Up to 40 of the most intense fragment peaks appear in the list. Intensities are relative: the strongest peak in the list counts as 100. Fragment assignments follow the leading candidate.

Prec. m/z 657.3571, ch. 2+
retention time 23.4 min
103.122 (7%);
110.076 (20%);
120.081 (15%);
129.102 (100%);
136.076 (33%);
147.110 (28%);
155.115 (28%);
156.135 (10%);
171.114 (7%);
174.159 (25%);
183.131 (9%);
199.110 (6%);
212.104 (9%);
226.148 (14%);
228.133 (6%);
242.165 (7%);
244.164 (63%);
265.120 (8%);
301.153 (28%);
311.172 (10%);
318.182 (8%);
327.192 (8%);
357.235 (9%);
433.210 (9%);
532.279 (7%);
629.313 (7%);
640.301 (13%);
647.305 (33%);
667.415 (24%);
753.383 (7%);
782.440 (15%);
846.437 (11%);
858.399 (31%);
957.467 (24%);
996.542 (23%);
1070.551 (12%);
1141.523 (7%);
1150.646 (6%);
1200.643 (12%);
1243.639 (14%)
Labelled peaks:
129.10  y1-H2O
136.08  Imm-Y
147.11  y1
212.10  internal PN
244.16  y2
301.15  b2-NH3
311.17  internal PNV
318.18  b2
433.21  b3
532.28  b4
647.31  b5
667.42  y6
782.44  y7
858.40  b7
957.47  b8
996.54  y9
1070.55  b9
Top candidate: [+26.0157]-YKDVDPNVLPK
Est. probability: 0.85
Precursor mass error: -2.3 ppm | Cleavages seen: 8 of 10 | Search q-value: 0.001 | Order not shown by the fragments: Y1-K2, P6-N7

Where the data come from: The digesting enzyme was trypsin.